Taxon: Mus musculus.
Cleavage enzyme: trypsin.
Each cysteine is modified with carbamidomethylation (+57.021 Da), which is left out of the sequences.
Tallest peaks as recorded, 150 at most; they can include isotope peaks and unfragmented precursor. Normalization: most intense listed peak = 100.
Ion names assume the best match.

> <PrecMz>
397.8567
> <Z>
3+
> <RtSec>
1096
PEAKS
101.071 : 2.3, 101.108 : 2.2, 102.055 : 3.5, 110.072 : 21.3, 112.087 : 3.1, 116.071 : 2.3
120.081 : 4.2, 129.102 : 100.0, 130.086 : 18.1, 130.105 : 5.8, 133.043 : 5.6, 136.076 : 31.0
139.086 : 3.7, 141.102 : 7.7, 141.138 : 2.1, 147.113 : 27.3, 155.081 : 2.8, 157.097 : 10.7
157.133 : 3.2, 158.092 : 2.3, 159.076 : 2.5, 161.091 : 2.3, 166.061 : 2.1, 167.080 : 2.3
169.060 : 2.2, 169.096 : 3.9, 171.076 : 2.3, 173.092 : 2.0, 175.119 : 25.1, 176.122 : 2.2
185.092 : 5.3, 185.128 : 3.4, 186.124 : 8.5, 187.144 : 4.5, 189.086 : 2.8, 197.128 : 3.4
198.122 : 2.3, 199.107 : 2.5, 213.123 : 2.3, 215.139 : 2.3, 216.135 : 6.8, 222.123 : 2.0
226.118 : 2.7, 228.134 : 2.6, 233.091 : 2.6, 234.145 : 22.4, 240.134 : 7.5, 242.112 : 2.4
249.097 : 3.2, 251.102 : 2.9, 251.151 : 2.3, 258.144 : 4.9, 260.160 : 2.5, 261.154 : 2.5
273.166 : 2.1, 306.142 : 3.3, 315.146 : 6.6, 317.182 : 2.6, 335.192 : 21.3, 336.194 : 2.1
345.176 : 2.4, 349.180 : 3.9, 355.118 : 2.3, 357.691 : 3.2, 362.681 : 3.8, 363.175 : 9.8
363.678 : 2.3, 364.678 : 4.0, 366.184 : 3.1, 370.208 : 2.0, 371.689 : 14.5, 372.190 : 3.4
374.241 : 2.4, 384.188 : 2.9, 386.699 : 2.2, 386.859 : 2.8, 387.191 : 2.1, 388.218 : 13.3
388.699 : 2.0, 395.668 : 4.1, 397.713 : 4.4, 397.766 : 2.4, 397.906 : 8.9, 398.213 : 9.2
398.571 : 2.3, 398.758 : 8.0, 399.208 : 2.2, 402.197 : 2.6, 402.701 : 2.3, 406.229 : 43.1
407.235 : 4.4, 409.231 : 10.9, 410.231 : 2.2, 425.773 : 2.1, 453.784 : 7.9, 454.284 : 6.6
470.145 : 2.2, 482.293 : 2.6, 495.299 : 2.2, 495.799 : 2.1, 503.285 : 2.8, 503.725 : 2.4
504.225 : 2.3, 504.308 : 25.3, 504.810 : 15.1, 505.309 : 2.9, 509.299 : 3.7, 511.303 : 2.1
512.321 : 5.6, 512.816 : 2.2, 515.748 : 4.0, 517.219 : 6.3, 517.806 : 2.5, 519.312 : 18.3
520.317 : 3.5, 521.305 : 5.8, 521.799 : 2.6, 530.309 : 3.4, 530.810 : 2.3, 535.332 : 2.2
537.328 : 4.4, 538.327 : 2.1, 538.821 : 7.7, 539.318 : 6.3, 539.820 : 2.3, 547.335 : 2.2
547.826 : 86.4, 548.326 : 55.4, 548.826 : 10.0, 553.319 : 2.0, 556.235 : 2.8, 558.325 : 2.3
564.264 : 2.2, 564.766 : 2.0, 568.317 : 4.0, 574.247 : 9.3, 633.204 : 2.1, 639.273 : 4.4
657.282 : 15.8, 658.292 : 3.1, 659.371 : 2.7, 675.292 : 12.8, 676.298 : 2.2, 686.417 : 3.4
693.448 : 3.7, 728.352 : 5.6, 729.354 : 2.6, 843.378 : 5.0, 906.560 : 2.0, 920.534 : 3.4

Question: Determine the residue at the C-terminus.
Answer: Residue: lysine (K).

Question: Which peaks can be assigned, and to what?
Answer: imm Q at 101.071, imm K at 101.108, imm H at 110.072, y1-H2O at 129.102, y1-NH3 at 130.086, y1-H2O isotope at 130.105, imm C(cam) at 133.043, imm Y at 136.076, y1 at 147.113, b2-NH3 at 169.096, b2 at 186.124, y2-NH3 at 258.144, y6^2 at 364.678, y3 at 374.241, y8^2 at 503.725, y8^2 isotope at 504.225, y4 at 511.303, y5 at 568.317, y6 at 728.352, y6 isotope at 729.354, y7 at 843.378

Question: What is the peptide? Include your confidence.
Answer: GKYDCGHVQK
Estimated confidence: 0.99
Probable co-eluting peptide: KEGSDGTLATSK, charge 3, m/z 398.54; its peaks: y2 at 234.145, y3 at 335.192, b4 at 402.197, y4 at 406.229, y5 at 519.312, b6 at 574.247, b7 at 675.292